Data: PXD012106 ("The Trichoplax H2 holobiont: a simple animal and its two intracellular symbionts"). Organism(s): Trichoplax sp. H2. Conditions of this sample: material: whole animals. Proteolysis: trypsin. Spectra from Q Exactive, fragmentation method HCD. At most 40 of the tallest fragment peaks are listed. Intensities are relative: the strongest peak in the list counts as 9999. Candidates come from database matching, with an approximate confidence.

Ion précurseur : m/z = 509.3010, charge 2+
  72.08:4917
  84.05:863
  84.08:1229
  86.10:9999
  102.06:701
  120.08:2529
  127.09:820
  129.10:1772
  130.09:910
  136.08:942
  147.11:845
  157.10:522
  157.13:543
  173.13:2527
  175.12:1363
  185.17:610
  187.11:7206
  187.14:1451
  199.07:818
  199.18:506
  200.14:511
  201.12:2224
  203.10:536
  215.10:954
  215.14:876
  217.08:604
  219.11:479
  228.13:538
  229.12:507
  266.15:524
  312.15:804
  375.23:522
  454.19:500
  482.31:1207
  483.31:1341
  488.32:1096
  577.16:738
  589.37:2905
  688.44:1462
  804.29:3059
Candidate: ESIVTLLSR (prob. 99%)
Modified residues: none
Precursor error: +0.8 ppm
Matched intensity: 53%
Bond coverage: 6 of 8
Protein: Coatomer subunit gamma (TRIADDRAFT_55337, B3RUL7)
Neutral mass: 1016.587 Da
Residues whose order the peaks leave open: E1-S2, L7-S8
Matched peaks:
  72.08:4917 (imm(V))
  84.05:863 (imm(E-H2O))
  84.08:1229 (n/a)
  86.10:9999 (imm(L/I))
  102.06:701 (a1)
  120.08:2529 (n/a)
  127.09:820 (n/a)
  129.10:1772 (n/a)
  130.09:910 (n/a)
  136.08:942 (n/a)
  147.11:845 (n/a)
  157.10:522 (n/a)
  157.13:543 (n/a)
  173.13:2527 (int SI-CO)
  175.12:1363 (y1)
  185.17:610 (n/a)
  187.11:7206 (n/a)
  187.14:1451 (int TL-CO)
  199.07:818 (b2-H2O)
  199.18:506 (n/a)
  200.14:511 (n/a)
  201.12:2224 (int SI)
  203.10:536 (n/a)
  215.10:954 (n/a)
  215.14:876 (int TL)
  217.08:604 (b2)
  219.11:479 (n/a)
  228.13:538 (n/a)
  229.12:507 (n/a)
  266.15:524 (n/a)
  312.15:804 (b3-H2O)
  375.23:522 (y3)
  454.19:500 (n/a)
  482.31:1207 (n/a)
  483.31:1341 (n/a)
  488.32:1096 (y4)
  577.16:738 (n/a)
  589.37:2905 (y5)
  688.44:1462 (y6)
  804.29:3059 (n/a)